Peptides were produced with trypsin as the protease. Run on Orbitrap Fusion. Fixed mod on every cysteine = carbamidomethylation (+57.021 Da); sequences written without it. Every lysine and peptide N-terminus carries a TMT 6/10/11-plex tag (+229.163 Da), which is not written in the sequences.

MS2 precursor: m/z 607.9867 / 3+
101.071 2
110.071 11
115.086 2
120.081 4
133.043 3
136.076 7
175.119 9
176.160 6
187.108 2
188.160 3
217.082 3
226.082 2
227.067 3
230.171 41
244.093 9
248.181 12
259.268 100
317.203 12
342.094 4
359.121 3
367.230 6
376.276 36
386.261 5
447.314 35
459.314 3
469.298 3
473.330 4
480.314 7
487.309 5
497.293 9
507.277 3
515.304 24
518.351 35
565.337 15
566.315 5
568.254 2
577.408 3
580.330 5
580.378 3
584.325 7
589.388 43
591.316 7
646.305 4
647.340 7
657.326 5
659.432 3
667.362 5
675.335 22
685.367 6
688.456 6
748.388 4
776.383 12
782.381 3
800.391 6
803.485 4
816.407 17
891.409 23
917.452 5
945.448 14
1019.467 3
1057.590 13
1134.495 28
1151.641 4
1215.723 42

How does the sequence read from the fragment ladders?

The precursor ion (m/z 607.9867, charge 3+) has a neutral mass of 1820.938 Da.

y series (read from the C-terminus; start 19.018, water plus a proton):
y1 376.276: +357.258 = K(+229.16)
y2 447.314: +71.038 = A
y3 518.351: +71.037 = A
y4 589.388: +71.037 = A
y5 688.456: +99.068 = V
y6 803.485: +115.029 = D
From the last y ion to the intact peptide (MH+): 1018.46 = unidentified residues

b ladder from the N-terminus, baseline proton = 1.007:
b1 317.203: +316.196 = S with the terminal +229.16
b3 515.304: +198.101 = maybe P + T; order not shown
b4 675.335: +160.031 = C(+57.02)
b5 776.383: +101.048 = T
b6 891.409: +115.026 = D
b7 1019.467: +128.058 = Q
b8 1134.495: +115.028 = D

Combined: S[198.101]CTDQDVAAAK. These steps give only the mass of each gap.

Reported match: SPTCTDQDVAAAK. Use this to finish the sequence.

PT weighs 198.100, for the gap of 198.101.
The peptide's calculated mass is 1820.934 Da.

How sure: very strong, 99%
Fragment matches: y1 = 376.276, y2 = 447.314, y3 = 518.351, y4 = 589.388, y5 = 688.456, y6 = 803.485, b1 = 317.203, b3 = 515.304, b4 = 675.335, b5 = 776.383, b6 = 891.409, b7 = 1019.467, b8 = 1134.495, b3-H2O = 497.293, b4-H2O = 657.326, a2 = 386.261, a3 = 487.309, a4 = 647.340, a5 = 748.388, TD internal = 217.082, DQ internal = 244.093, DQD internal = 359.121, imm. Q = 101.071, imm. C(cam) = 133.043, tag ion = 230.171